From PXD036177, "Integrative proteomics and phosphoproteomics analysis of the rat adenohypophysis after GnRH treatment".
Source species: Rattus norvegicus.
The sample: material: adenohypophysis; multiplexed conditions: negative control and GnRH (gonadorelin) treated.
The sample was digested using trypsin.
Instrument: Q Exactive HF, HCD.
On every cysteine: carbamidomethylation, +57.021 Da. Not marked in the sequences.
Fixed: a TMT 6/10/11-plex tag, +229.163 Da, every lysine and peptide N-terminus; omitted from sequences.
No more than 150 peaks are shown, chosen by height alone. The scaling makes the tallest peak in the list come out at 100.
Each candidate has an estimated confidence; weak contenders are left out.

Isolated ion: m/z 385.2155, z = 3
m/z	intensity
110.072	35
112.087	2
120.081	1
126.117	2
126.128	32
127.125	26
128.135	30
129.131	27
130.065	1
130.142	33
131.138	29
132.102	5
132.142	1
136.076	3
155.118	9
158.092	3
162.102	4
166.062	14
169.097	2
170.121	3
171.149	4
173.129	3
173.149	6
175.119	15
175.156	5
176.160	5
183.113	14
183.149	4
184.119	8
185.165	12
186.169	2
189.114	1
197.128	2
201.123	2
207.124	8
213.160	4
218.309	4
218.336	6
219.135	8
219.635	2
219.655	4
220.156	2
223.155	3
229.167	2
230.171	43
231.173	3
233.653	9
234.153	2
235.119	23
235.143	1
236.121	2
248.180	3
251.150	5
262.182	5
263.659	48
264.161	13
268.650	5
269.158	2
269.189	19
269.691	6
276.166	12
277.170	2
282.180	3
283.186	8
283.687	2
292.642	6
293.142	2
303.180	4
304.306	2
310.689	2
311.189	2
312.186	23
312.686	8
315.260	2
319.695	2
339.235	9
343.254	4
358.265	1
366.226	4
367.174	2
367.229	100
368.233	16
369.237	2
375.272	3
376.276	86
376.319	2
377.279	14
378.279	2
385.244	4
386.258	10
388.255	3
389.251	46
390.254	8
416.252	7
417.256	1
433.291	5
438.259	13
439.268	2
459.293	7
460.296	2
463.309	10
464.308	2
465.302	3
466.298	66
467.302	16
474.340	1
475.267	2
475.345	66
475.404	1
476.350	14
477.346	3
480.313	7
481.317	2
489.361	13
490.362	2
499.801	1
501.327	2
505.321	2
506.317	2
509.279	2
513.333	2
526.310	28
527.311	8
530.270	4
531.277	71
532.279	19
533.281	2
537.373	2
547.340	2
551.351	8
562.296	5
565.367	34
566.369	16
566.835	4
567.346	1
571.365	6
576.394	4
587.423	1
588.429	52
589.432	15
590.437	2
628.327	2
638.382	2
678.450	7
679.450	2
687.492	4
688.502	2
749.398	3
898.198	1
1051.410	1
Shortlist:
1. WDPHLTR - confident
Modifications: only the fixed ones
Calculated monoisotopic mass: 1152.6243 Da
Explained intensity: 38%
From protein: Mannosyl-oligosaccharide glucosidase (Mogs, O88941)
Organism: Rattus norvegicus
Marked peaks: 175.12 y1 +R; 276.17 y2 +T; 389.25 y3 +L; 526.31 y4 +H; 263.66 y4^2; 312.19 y5^2 +P; 416.25 b1 +W; 531.28 b2 +D; 628.33 b3 +P; 158.09 y1-NH3; 509.28 y4-NH3; 303.18 y5-H2O^2; 388.26 a1; 110.07 immonium H; 112.09 immonium R-NH3; 230.17 intact tag; 126.12 reporter ion; 126.13 reporter ion; 127.13 reporter ion; 128.14 reporter ion; 129.13 reporter ion; 130.14 reporter ion; 131.14 reporter ion; 132.14 reporter ion isotope; 231.17 intact tag isotope; 264.16 y4^2 isotope; 277.17 y2 isotope; 312.69 y5^2 isotope; 390.25 y3 isotope; 417.26 b1 isotope; 527.31 y4 isotope; 532.28 b2 isotope; 533.28 b2 2nd isotope